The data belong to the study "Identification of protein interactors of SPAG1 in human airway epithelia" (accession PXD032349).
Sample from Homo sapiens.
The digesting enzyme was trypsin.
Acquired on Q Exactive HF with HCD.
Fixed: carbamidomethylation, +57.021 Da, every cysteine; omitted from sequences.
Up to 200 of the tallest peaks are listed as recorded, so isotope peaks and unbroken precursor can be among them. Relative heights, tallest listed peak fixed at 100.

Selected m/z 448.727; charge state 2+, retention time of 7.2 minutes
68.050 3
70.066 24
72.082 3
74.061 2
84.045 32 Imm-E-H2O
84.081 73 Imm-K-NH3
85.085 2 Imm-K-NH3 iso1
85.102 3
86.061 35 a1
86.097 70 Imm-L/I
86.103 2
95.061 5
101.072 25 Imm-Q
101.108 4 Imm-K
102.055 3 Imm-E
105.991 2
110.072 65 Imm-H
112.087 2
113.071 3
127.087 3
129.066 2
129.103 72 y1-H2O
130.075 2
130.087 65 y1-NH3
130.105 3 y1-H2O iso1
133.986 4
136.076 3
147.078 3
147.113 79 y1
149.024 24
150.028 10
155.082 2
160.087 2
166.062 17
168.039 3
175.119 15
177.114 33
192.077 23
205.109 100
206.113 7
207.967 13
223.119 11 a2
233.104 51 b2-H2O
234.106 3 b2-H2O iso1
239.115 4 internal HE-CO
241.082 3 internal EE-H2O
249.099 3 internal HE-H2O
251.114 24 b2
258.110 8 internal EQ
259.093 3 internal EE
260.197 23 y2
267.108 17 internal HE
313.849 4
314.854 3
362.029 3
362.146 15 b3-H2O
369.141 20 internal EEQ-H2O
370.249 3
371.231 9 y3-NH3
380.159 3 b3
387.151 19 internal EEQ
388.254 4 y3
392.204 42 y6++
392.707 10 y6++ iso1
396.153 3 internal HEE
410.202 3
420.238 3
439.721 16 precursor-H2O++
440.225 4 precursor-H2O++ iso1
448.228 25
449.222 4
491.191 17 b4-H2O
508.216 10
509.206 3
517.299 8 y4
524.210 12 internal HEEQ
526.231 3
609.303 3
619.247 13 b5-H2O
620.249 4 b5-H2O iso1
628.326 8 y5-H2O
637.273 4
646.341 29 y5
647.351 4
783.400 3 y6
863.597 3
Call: (+42.01)-AHEEQLK (prob. 90%)
Mods: acetylation on the N-terminus